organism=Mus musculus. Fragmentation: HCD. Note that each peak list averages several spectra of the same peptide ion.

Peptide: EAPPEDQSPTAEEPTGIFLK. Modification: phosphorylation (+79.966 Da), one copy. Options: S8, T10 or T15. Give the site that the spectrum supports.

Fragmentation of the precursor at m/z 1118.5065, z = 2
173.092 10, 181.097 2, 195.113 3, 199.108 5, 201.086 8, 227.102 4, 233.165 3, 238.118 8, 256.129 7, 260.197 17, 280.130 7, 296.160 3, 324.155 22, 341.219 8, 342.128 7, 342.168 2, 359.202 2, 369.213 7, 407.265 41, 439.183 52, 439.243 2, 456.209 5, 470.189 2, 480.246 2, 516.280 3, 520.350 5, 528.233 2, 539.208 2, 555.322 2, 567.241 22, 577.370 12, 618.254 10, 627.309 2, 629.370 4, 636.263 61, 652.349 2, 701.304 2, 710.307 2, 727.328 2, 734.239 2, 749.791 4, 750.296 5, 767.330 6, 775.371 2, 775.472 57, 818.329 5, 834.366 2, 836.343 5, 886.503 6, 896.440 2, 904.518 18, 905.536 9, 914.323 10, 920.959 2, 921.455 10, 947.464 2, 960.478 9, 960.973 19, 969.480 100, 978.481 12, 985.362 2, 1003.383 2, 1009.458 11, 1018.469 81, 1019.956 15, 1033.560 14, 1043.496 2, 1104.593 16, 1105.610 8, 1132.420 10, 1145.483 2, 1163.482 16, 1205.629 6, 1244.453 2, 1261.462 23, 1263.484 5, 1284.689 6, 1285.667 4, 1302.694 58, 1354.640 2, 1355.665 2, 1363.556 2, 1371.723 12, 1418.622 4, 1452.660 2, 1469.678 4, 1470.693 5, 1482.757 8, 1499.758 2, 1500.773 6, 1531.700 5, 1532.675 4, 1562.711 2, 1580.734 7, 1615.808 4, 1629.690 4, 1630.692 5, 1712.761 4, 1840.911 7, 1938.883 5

S8 is the modified position, so the peptide reads EAPPEDQS(ph)PTAEEPTGIFLK. The assignment to S8 agrees with y11 at 1205.629 and y12 at 1302.694, while the assignment to T10 does not. Agreement with y7 at 775.472, y8 at 904.518 and y12 at 1302.694 is found for S8 but not for T15.

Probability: 99%
Fragment ions: 173.092 -> a2; 181.097 -> internal PT-H2O; 195.113 -> internal PP; 199.108 -> internal PT; 201.086 -> b2; 227.102 -> internal PE; 238.118 -> internal PTG-H2O; 256.129 -> internal PTG; 260.197 -> y2; 280.130 -> b3-H2O; 324.155 -> internal PPE; 342.128 -> internal PED; 369.213 -> internal PTGI; 407.265 -> y3; 439.183 -> internal PPED; 470.189 -> internal PEDQ; 516.280 -> internal PTGIF; 520.350 -> y4; 528.233 -> internal PTAEE; 567.241 -> internal PPEDQ; 577.370 -> y5; 629.370 -> internal PTGIFL; 734.239 -> internal PPEDQS(ph); 750.296 -> b7-NH3; 767.330 -> b7; 775.472 -> y7; 836.343 -> b8-H3PO4; 886.503 -> y8-H2O; 904.518 -> y8; 905.536 -> y8 iso1; 920.959 -> y17-H3PO4++; 969.480 -> y18-H3PO4++; 1009.458 -> y18-H2O++; 1018.469 -> y18++; 1033.560 -> y9; 1104.593 -> y10; 1105.610 -> y10 iso1; 1132.420 -> b10; 1205.629 -> y11; 1284.689 -> y12-H2O; 1285.667 -> y12-NH3; 1302.694 -> y12; 1363.556 -> b13-H3PO4; 1371.723 -> y13-H3PO4; 1452.660 -> y13-NH3; 1469.678 -> y13; 1470.693 -> y13 iso1; 1499.758 -> y14-H3PO4; 1580.734 -> y14-NH3; 1712.761 -> y15; 1840.911 -> y17-H3PO4; 1938.883 -> y17